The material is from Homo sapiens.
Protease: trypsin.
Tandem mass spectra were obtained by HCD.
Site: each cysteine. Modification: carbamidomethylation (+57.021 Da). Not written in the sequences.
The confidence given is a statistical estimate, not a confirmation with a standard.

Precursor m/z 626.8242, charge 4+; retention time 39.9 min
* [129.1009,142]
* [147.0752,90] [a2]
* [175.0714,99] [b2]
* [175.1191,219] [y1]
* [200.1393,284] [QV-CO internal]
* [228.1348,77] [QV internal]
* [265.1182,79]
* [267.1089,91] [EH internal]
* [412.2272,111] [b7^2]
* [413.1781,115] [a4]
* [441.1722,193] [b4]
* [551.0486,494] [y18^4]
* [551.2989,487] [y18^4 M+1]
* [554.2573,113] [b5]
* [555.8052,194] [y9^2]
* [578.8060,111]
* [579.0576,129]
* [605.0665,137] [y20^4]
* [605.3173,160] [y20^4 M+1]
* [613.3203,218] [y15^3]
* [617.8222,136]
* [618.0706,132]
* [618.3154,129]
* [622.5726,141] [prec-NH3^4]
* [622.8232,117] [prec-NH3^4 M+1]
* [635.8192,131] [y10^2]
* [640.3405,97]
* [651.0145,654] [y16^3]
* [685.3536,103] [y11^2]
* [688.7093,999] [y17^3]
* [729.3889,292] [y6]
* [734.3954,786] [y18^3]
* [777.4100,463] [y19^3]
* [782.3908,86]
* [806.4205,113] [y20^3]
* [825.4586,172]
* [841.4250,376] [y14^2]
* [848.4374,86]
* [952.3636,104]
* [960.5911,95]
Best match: SSEHLLRPSQVCPQRPLSQER
Estimated probability: 99%
Mods: only the fixed ones
Molecular formula: C104H174N36O34S
Mass error: -1.5 ppm
Explained intensity: 83%
Bonds covered: 12 of 20
From protein: Cingulin-like protein 1 (CGNL1, Q0VF96)
Taxon: Homo sapiens
Precursor neutral mass: 2503.268 Da
Order taken from the database: P8-Q10, P13-R15, P16-E20